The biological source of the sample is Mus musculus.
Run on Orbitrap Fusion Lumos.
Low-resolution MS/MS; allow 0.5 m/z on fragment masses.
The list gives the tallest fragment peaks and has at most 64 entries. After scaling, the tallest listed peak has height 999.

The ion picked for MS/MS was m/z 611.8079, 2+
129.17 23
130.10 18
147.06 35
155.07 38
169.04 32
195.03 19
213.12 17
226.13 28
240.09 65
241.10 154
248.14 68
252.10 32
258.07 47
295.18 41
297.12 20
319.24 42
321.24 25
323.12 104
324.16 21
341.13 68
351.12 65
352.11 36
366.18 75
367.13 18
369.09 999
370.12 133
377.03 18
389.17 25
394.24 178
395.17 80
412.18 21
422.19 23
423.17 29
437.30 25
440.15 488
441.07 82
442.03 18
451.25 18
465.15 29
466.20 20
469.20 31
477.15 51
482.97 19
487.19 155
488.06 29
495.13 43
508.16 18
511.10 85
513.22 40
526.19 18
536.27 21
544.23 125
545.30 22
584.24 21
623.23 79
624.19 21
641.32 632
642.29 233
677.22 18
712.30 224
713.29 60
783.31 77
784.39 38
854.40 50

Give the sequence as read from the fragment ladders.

The precursor, m/z 611.8079 with charge state 2+, has neutral mass 1221.601 Da.

Starting from water plus a proton (19.018), the y series reads from the C-terminus:
y1 147.06: +128.04 = K/Q
y2 248.14: +101.08 = T
y3 319.24: +71.10 = A
y5 487.19: +167.95 = a gap that fits A + P (order open)
y6 544.23: +57.04 = G
y7 641.32: +97.09 = P
y8 712.30: +70.98 = A
y9 783.31: +71.01 = A
y10 854.40: +71.09 = A
Gap between the last y ion and the whole peptide (MH+): 368.21 = a stretch of undetermined residues

Stepping through the b ions from the N-terminus, beginning from a proton (1.007):
b2 241.10: +240.09 = a gap that fits C + H (order open)
b3 369.09: +127.99 = K/Q
b4 440.15: +71.06 = A
b5 511.10: +70.95 = A

Result: <240.09>(K/Q)AAAPG<167.95>AT(K/Q), incomplete where a mass is shown.

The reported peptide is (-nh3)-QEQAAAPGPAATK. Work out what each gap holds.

240.09 = (-nh3)-QE (calculated 240.075)
167.95 = PA (calculated 168.090)
Its calculated mass is 1221.599 Da, and the precursor gives 1221.601.

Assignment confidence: 0.99
Assignments:
y1	147.06
b2	241.10
y2	248.14
y3	319.24
y7++	321.24
a3	341.13
b3-H2O	351.12
b3	369.09
b3 13C	370.12
a4	412.18
b4-H2O	422.19
b4-NH3	423.17
b4	440.15
b4 13C	441.07
y5-H2O	469.20
y5	487.19
y5 13C	488.06
b5	511.10
y6-H2O	526.19
y6	544.23
y6 13C	545.30
y7-H2O	623.23
y7	641.32
y7 13C	642.29
y8	712.30
y8 13C	713.29
y9	783.31
y9 13C	784.39
y10	854.40